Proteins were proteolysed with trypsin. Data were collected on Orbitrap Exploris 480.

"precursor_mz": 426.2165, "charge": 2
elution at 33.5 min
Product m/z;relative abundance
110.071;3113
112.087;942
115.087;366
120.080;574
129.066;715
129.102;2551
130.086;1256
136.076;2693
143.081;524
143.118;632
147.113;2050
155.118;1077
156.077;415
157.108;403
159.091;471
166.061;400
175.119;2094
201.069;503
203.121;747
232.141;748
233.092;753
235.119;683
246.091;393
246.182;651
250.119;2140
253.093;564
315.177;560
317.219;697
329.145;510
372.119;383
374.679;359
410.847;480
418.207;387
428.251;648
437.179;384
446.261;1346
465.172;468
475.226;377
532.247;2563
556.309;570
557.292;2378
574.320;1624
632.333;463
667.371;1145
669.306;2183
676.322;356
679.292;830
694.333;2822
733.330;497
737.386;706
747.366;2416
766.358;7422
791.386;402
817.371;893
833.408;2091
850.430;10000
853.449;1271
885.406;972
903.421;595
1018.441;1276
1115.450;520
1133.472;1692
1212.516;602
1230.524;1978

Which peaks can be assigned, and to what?
* 147.11 = y1 +K
* 246.18 = y2 +V
* 317.22 = y3 +A
* 446.26 = y4 +E
* 574.32 = y5 +Q
* 737.39 = y6 +Y
* 129.10 = y1-H2O
* 130.09 = y1-NH3
* 428.25 = y4-H2O
* 556.31 = y5-H2O
* 557.29 = y5-NH3
* 250.12 = a2
* 329.15 = int(QEA)
* 136.08 = imm. Y

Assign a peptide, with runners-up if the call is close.
NYQEAVK (confident)

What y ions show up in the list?
y1, y2, y3, y4, y5 and y6.

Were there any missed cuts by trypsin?
There are none.

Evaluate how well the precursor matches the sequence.
m/z calculated: 426.2165. Resulting error: 0.0 ppm.